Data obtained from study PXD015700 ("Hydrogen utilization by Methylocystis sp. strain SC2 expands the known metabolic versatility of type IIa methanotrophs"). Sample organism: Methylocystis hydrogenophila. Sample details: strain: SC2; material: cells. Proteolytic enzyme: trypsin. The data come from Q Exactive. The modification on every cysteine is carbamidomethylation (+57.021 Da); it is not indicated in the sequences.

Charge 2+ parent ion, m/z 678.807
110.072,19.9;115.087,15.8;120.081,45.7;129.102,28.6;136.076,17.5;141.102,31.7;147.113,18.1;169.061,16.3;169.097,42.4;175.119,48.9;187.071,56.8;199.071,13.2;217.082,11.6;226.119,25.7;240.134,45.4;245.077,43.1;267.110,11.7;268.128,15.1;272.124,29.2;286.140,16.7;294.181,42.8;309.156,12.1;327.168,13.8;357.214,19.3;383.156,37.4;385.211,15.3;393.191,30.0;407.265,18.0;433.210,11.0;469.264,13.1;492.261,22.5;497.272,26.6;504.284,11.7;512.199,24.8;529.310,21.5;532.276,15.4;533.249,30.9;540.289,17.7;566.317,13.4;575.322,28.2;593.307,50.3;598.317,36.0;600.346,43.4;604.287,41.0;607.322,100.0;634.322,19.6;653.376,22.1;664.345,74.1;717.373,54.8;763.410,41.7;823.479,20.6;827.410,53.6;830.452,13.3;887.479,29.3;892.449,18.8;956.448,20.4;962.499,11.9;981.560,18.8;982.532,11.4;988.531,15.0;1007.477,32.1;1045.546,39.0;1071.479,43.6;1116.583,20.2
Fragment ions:
| m/z | ion |
|---|---|
| 175.119 | y1 +R |
| 393.191 | y3 +AM[Oxidation] |
| 492.261 | y4 +V |
| 593.307 | y5 +T |
| 664.345 | y6 +A |
| 827.410 | y7 +Y |
| 956.448 | y8 +E |
| 1071.479 | y9 +D |
| 187.071 | b2 +EG |
| 286.140 | b3 +V |
| 529.310 | y5-CH4SO |
| 600.346 | y6-CH4SO |
| 763.410 | y7-CH4SO |
| 892.449 | y8-CH4SO |
| 1007.477 | y9-CH4SO |
| 169.061 | b2-H2O |
| 268.128 | b3-H2O |
| 383.156 | b4-H2O |
| 512.199 | b5-H2O |
| 272.124 | GVD internal |
| 136.076 | imm Y |
Assignment: EGVDEYATVAM[Oxidation]R
Estimated probability: 0.99
Molecular formula: C56H89N15O22S
Calculated mass: 1355.6027 Da
Share of listed intensity explained: 39%
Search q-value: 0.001
Observed mass: 1355.599 Da
Order taken from the database: E1-G2, A10-M11
Looks chimeric with: AAPAGTGIIAGGPM[Oxidation]R, 2+, precursor 678.36. Ions: b3 240.134, y5 533.249, y6 604.287, y7 717.373, y8 830.452, y9 887.479, y10 988.531, y11 1045.546, y12 1116.583